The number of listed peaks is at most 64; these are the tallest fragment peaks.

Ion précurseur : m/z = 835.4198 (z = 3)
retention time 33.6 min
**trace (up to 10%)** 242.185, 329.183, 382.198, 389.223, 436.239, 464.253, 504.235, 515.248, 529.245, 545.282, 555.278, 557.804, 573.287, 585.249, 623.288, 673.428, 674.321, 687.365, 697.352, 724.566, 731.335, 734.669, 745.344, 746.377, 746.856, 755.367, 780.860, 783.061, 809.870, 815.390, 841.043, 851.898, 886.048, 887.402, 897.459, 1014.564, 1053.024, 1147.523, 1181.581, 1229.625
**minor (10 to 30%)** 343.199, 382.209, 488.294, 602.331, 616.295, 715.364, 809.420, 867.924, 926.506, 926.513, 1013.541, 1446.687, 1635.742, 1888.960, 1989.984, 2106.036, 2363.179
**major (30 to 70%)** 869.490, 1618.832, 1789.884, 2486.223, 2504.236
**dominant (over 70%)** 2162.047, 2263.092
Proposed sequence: AAVTGDTVGDPYKDTSGPAVNPMIK
Confidence: confident
Modified residues: none
Molecular formula: C108H174N28O38S
Intensity explained: 71%
Protein match: K(+)-insensitive pyrophosphate-energized proton pump (hppA, Q9A8J0)
Residues: 671-695
Organism: Caulobacter vibrioides
Stretches of unproven order: G9-D10, P11-Y12, P18-V20, P22-K25
Fragment assignments: y2-H2O+ = 242.185 | int AVTG = 329.183 | b4+ = 343.199 | b5-H2O+ = 382.209 | y4+ = 488.294 | b6+ = 515.248 | y11++ = 557.804 | y5+ = 602.331 | b7+ = 616.295 | a8+ = 687.365 | b8-H2O+ = 697.352 | b8+ = 715.364 | b16-H2O++ = 780.860 | y15++ = 809.420 | b17-NH3++ = 809.870 | y8+ = 869.490 | b10+ = 887.402 | y9+ = 926.513 | y10+ = 1013.541 | y20++ = 1053.024 | b12+ = 1147.523 | y23++ = 1181.581 | y12+ = 1229.625 | b17+ = 1635.742 | y17+ = 1789.884 | y18+ = 1888.960 | y19+ = 1989.984 | y21+ = 2162.047 | y22+ = 2263.092 | prec+ = 2504.236

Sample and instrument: Material from Caulobacter vibrioides NA1000 was analysed. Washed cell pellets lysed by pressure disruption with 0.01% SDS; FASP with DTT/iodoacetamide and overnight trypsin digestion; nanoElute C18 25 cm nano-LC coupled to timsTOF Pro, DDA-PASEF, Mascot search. Sample conditions: strain: NA1000; material: whole cells. Cleavage enzyme: trypsin. Measurements were performed with timsTOF Pro as the instrument.